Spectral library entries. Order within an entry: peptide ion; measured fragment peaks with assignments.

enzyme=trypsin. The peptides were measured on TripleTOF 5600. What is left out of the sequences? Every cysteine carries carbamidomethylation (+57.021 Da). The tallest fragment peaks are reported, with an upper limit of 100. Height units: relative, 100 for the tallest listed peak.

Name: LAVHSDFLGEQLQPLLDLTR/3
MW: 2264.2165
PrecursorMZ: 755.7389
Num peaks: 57
183.148 6
187.077 8
217.122 6
242.156 6
276.163 8 y2+
359.221 11
370.192 10
389.247 31 y3+
399.239 6
423.221 10
439.255 15 int PLLD
462.201 6
465.241 6
469.287 8
478.274 6 y8++
504.272 24 y4+
508.298 10 b5+
514.240 10
547.279 8
599.287 22 b11++
599.802 19
605.345 15
617.359 29 y5+
623.321 17 b6+
659.356 11
711.361 13 b13-NH3++
719.880 23 b13++
730.446 27 y6+
770.388 37 b7+
827.483 100
827.504 32 y7+
827.510 92
827.534 21
883.470 34 b8+
911.472 6
938.531 29 y8-NH3+
940.490 21 b9+
955.538 18
955.571 21 y8+
956.455 9
957.508 7
1068.647 19 y9+
1069.530 10 b10+
1069.547 21
1070.513 13
1079.567 8
1196.751 6
1197.569 23 b11+
1197.625 34
1209.717 10
1282.678 17 a12+
1310.665 17 b12+
1310.688 27
1325.657 5
1429.748 13
1438.702 34
1438.742 10 b13+
Chance of being right: 0.90

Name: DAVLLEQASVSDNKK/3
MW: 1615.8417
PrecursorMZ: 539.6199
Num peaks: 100
101.069 3 Imm-Q
129.099 9
130.083 3
141.064 4
142.047 3
147.112 3 y1+
159.074 36 a2+
185.167 6
187.068 38 b2+
199.178 17 int LL-CO
200.098 4
209.086 6
213.158 9 int VL
215.137 8 int LE-CO
226.117 14
227.174 12 int LL
240.094 9
240.132 5
241.118 5
243.132 11 int LE
258.104 6
258.142 16 a3+
275.208 4 y2+
286.139 44 b3+
311.135 6
317.103 3
323.133 7
329.142 3
341.144 3
353.150 3
354.190 2
371.187 6
372.219 7 y3-NH3+
373.239 3
380.150 4
389.185 3
389.247 14 y3+
389.263 3
399.217 9 b4+
410.164 7
424.214 4
428.172 3
442.226 4 int LEQA
445.206 3 int SDNK
476.323 3
477.601 6 y13+++
479.751 7 y9-H2O++
480.234 4 y9-NH3++
482.252 3
484.279 3 int LLEQ
504.278 6 y4+
512.307 3 b5+
528.264 3
535.761 4
544.259 5
553.278 14 y10++
555.317 3
556.273 4
573.305 5 y5-H2O+
574.273 2 y5-NH3+
591.278 4
591.311 28 y5+
592.300 6
631.299 3
657.402 9
666.878 11
690.374 12 y6+
716.370 3
723.394 3
741.416 3
777.365 6
777.403 10 y7+
777.424 18
830.451 3 y8-H2O+
831.408 4 y8-NH3+
848.439 20 y8+
848.468 14
849.421 3
941.483 3
942.458 4
958.502 5 y9-H2O+
959.492 13 y9-NH3+
960.463 3
976.483 8
976.506 7 y9+
976.509 4
976.529 9
1070.492 4
1077.501 4
1087.549 9 y10-H2O+
1087.555 6
1088.522 3 y10-NH3+
1105.548 16 y10+
1105.574 5
1200.614 4 y11-H2O+
1218.625 46 y11+
1218.647 5
1331.717 100 y12+
1430.781 56 y13+
1501.825 4 y14+
Chance of being right: 0.99

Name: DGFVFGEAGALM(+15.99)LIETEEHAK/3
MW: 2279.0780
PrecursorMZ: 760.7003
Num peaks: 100
120.080 38 Imm-F
205.093 3
209.105 4 int HA
218.147 3 y2+
219.147 5
247.139 3
258.109 5 int GEA
261.122 3
275.101 5
292.131 17 a3+
304.175 3
311.136 2
320.123 88 b3+
332.161 3 int ALM(+15.99)
334.139 5 int FGE
355.210 10 y3+
362.167 3
374.207 4
391.200 6 a4+
401.189 3 b4-H2O+
405.176 4 int FGEA
406.211 2
419.193 39 b4+
422.163 4
433.206 3 int VFGE
484.249 9 y4+
488.215 3
497.205 2
499.249 3
502.267 2
515.218 4
521.247 4
533.236 5
538.263 6 a5+
566.257 11 b5+
566.277 8
595.273 3 y5-H2O+
601.291 3
613.295 7 y5+
623.282 3 b6+
628.302 4
654.322 3
697.286 3
703.342 3
714.339 12 y6+
729.354 5
739.345 2
752.317 3 b7+
765.377 3
793.365 4
823.361 4 b8+
825.376 6 y7-H2O+
829.392 5
829.422 4 y15++
829.908 2
843.376 25 y7+
843.411 9
844.396 3
848.928 3 y16-H2O++
857.921 60 y16++
858.438 14
878.451 4
880.392 3 b9+
899.472 3
899.958 4
906.451 4
931.451 100 y17++
931.909 9
956.471 22 y8+
980.958 9
980.978 17 y18++
981.006 18
981.490 31
981.533 3
1019.509 2
1051.565 3
1069.530 15
1069.570 10 y9+
1152.577 6
1152.608 5
1152.613 3
1216.560 6
1216.593 3 y10+
1216.604 5
1216.627 7
1217.585 3
1265.681 9 y11-CH4SO+
1329.664 7 y11+
1329.706 6
1393.766 3
1400.709 4 y12+
1457.699 4
1457.739 12 y13+
1457.778 4
1519.708 6
1528.774 12 y14+
1639.795 3 y15-H2O+
1650.821 5
1714.777 14
1843.881 9 y17-H2O+
Chance of being right: 0.99

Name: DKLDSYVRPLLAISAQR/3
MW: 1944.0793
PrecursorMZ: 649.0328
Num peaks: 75
129.103 17
131.078 5
136.072 5
155.080 5
175.116 5 y1+
199.112 3
209.092 11
209.133 4
211.150 4
226.117 21 b2-H2O+
237.125 4
244.125 10 b2+
255.155 3
276.173 4
286.164 5
298.141 4
315.183 3
316.158 3
329.207 4
336.197 3
339.203 10 b3-H2O+
340.153 4
348.119 5
357.210 12 b3+
452.246 3
461.247 6 y4+
472.245 7 b4+
489.265 5 b8++
506.287 6
566.272 3
566.593 3
574.342 4 y5+
576.302 6
610.689 7 y16+++
628.359 5
633.333 4
643.037 3 prec-H2O+++
643.365 9 prec-NH3+++
645.364 9 y6+
646.335 3
686.389 3 b12++
693.900 5
714.329 3
731.392 6
734.394 3
758.447 3 y7+
786.429 5 b14++
794.995 4
795.954 4
852.478 6
871.540 3 y8+
951.570 3 y9-NH3+
968.594 18 y9+
969.557 2
969.629 5
1015.554 5
1100.623 3
1107.658 7 y10-NH3+
1126.594 3
1128.652 5
1171.670 4
1206.725 4 y11-NH3+
1227.705 3
1303.734 3
1371.838 2
1381.857 2
1456.850 5 y13-NH3+
1473.827 19
1473.870 39 y13+
1545.855 2
1588.870 57 y14+
1683.962 5 y15-H2O+
1697.788 4
1701.961 100 y15+
1702.027 23
Chance of being right: 0.99

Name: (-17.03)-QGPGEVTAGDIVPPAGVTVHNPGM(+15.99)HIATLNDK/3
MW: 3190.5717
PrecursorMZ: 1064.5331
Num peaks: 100
266.108 3 b3+
266.123 2
284.126 9 int PGE
284.135 2
284.140 2
295.142 4 a4+
323.138 8 b4+
337.185 2
341.148 2 int GPGE
376.182 4 y3+
383.194 6 int PGEV
422.241 3 int PPAGV
424.181 3 a5+
444.208 4 int TLND
452.170 27
452.185 23 b5+
489.272 2 y4+
495.287 4
496.308 3
505.233 4
523.249 7 a6+
529.297 3
533.229 5 b6-H2O+
539.278 3
551.239 22 b6+
551.271 6
557.282 2
590.324 4 y5+
591.300 2
608.274 2
616.277 2
622.345 3
634.261 5
634.277 3 b7-H2O+
634.291 11
635.307 2
650.320 2
652.294 14 b7+
661.356 4 y6+
687.308 2
705.307 9
705.332 19 b8-H2O+
723.326 10 b8+
723.363 2 y13-H2O++
727.329 2
762.343 2 b9-H2O+
774.430 2 y7+
780.372 6
829.932 2
856.444 2
873.450 3 y16-NH3++
895.373 8 b10+
899.983 2
914.473 2
922.389 4
970.495 5
972.519 3
990.572 8
1008.428 6
1008.458 11 b11+
1008.489 11
1011.026 7
1011.550 5
1043.074 5
1043.481 7
1043.565 8
1058.868 5 prec-NH3+++
1061.480 5
1092.530 5
1092.560 16 y21++
1092.599 5
1093.048 8
1093.080 8
1093.116 3
1107.549 9 b12+
1109.560 2
1149.079 3
1149.116 6 y22++
1206.627 4 y23++
1212.585 5 y11+
1226.645 2
1235.079 6
1235.173 3
1235.661 8
1270.646 13 y25++
1271.087 2
1271.167 9
1321.119 4
1321.149 6
1321.190 14 y26++
1321.664 15
1370.699 3 y27++
1371.220 7
1430.720 2
1463.703 2 y13+
1560.767 3
1819.939 5 y17+
2067.038 5 y20-H2O+
2085.046 100 y20+
2469.254 46 y24+
Chance of being right: 0.99